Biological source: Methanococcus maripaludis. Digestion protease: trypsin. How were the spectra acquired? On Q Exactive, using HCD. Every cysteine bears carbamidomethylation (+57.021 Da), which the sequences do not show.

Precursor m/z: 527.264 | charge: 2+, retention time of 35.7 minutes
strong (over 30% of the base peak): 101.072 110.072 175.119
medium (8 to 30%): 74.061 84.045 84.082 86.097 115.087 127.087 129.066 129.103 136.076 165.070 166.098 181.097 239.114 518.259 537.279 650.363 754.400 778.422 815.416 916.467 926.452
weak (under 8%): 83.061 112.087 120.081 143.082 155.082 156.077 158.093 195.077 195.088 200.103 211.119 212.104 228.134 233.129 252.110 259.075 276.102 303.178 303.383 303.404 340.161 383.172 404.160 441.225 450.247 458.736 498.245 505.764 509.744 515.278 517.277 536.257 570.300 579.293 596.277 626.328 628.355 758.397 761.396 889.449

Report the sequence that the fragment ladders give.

The precursor, m/z 527.264 with charge state 2+, has neutral mass 1052.513 Da.

From the C-terminus, the y series, with water plus one proton (19.018) as its origin:
y1 175.119: +156.101 = R
y2 303.178: +128.059 = Q
y3 450.247: +147.069 = F
y4 537.279: +87.032 = S
y5 650.363: +113.084 = L/I
y6 778.422: +128.059 = Q
Step from the last y ion to MH+: 275.10 = possibly M(+15.99) + Q

Series: b; read from: N-terminus; start: a proton (1.007):
b2 276.102: +275.095 = possibly M(+15.99) + Q
b3 404.160: +128.058 = Q

What the steps support is (275.095 Da)QLSFQR; they leave the rest open. I and L are not distinguished.

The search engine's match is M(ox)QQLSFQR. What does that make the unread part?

275.095: M(ox)Q, 275.094 by calculation
Its calculated mass is 1052.507 Da, and the precursor gives 1052.513.

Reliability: high
Peak labels: 84.045 [imm. Q-NH3], 86.097 [imm. L/I], 101.072 [imm. Q], 112.087 [imm. R-NH3], 120.081 [imm. F], 158.093 [y1-NH3], 175.119 [y1], 212.104 [b2-CH4SO], 259.075 [b2-NH3], 276.102 [b2], 303.178 [y2], 340.161 [b3-CH4SO], 404.160 [b3], 450.247 [y3], 518.259 [p-H2O^2], 537.279 [y4], 650.363 [y5], 761.396 [y6-NH3], 778.422 [y6], 889.449 [y7-NH3]